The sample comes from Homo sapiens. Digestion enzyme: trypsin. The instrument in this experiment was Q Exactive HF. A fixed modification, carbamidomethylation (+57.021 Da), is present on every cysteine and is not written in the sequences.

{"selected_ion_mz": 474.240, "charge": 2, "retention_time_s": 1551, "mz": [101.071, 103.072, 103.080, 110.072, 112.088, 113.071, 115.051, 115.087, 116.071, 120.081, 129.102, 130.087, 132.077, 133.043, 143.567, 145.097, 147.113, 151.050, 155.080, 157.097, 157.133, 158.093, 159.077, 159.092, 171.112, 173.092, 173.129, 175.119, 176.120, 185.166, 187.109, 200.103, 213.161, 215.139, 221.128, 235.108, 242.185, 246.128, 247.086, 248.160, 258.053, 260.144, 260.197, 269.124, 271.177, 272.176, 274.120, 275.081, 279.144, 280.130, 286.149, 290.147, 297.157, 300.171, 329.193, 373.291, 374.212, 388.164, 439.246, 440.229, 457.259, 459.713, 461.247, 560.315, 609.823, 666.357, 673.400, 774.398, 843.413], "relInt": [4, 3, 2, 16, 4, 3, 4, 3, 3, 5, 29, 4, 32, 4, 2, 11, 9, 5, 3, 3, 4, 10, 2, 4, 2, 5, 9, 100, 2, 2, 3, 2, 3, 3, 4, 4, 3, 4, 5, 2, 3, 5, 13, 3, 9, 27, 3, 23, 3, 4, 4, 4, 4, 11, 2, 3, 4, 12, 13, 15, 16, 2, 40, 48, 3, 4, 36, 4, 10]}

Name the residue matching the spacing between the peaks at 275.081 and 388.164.
The interval measures 113.083 and matches leucine or isoleucine (L/I), residue mass 113.084.

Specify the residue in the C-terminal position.
Arginine [R].

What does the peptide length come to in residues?
Residue count: 8.

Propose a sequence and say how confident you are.
NCLVSAQR (prob. 99%)

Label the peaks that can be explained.
immonium Q = 101.071, immonium R-NH3 = 112.088, immonium C(cam) = 133.043, y(1)-NH3 = 158.093, SA internal = 159.077, y(1) = 175.119, LV-CO internal = 185.166, VS internal = 187.109, AQ internal = 200.103, LV internal = 213.161, CL-CO internal = 246.128, a(2) = 247.086, b(2)-NH3 = 258.053, CL internal = 274.120, b(2) = 275.081, y(2)-NH3 = 286.149, y(3) = 374.212, b(3) = 388.164, y(4) = 461.247, y(5) = 560.315, y(6) = 673.400

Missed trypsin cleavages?
No.